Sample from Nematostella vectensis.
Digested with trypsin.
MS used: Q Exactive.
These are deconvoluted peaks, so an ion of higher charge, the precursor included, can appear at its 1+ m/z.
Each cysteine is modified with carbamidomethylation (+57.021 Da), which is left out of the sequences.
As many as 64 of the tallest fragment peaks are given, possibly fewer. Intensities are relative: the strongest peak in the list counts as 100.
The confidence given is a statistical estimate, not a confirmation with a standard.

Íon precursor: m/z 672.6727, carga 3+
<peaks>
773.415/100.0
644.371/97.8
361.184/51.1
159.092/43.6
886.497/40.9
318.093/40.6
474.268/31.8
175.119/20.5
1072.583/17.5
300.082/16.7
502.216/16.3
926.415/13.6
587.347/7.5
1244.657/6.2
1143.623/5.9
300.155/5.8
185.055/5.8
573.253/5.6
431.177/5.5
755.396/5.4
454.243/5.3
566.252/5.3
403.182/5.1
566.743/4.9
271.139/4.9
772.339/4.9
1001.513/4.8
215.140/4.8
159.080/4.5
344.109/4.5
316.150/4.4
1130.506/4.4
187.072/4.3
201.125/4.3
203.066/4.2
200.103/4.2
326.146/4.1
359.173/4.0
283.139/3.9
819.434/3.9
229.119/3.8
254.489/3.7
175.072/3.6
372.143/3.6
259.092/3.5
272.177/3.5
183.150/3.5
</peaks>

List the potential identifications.
DSDLAAQATAWIEGILGER [99%]

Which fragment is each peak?
159.092 is Imm-W, 175.072 is a2, 175.119 is y1, 185.055 is b2-18, 187.072 is EG internal, 200.103 is AQ internal, 203.066 is b2, 229.119 is y4-17^2, 271.139 is AAQ internal, 300.082 is b3-18, 300.155 is DLA internal, 316.150 is SDL internal, 318.093 is b3, 359.173 is TAW internal, 361.184 is y3, 403.182 is a4, 431.177 is b4, 474.268 is y4, 502.216 is b5, 573.253 is b6, 587.347 is y5, 644.371 is y6, 755.396 is y7-18, 772.339 is b8, 773.415 is y7, 886.497 is y8, 926.415 is b10-18, 1072.583 is y9, 1130.506 is b11, 1143.623 is y10, 1244.657 is y11

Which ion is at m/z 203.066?
That's b2 at m/z 203.066, in other words the first 2 residues (DS), charge 1+.

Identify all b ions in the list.
b2, b3, b4, b5, b6, b8 and b11.

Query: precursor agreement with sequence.
We calculate m/z 672.6726, so the error is +0.1 ppm.